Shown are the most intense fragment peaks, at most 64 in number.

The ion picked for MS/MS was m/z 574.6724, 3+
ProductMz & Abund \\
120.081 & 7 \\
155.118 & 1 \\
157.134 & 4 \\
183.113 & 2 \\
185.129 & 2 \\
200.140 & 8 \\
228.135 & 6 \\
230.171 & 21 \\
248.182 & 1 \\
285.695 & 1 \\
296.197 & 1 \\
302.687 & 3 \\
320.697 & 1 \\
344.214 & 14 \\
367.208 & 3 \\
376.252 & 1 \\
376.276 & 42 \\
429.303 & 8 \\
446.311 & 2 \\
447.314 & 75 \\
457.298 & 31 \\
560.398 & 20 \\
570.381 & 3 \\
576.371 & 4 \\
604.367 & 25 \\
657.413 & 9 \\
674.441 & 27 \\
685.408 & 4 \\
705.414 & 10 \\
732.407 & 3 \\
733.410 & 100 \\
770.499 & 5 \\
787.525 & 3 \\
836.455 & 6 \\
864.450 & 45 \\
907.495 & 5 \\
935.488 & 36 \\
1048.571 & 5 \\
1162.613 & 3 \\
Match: [TMT6plex]-NLFEMAINLAK[TMT6plex]
ID confidence: very high, 99%
Formula: C73[13C]8H134N16[15N]2O20S
Calculated mass: 1720.9952 Da
Share of listed intensity explained: 95%
Cleavages seen: 10 of 10
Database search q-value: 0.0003
Protein match: Vacuolar protein sorting-associated protein 11 homolog (VPS11, Q9H270)
Protein positions: 368-378
Observed mass: 1720.995 Da
Order not fixed by the main ion series: none
Explained peaks: 733.410 (b4); 447.314 (y2); 864.450 (b5); 376.276 (y1); 935.488 (b6); 457.298 (b2); 674.441 (y4); 604.367 (b3); 230.171 (tag ion); 560.398 (y3); 344.214 (b1); 705.414 (a4); 657.413 (y4-NH3); 429.303 (a2); 200.140 (int. IN-CO); 120.081 (F immonium); 228.135 (int. IN); 836.455 (a5); 907.495 (a6); 1048.571 (b7); 770.499 (y5-NH3); 576.371 (a3); 157.134 (int. AI-CO); 787.525 (y5); 1162.613 (b8); 185.129 (int. AI)

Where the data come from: Sample species: Homo sapiens. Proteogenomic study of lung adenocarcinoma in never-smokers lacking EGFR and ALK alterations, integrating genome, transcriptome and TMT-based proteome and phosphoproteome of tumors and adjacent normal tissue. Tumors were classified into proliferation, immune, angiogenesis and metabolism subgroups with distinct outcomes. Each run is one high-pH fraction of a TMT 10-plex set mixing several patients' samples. Protease: trypsin. Tandem mass spectra were obtained on Q Exactive by means of HCD fragmentation.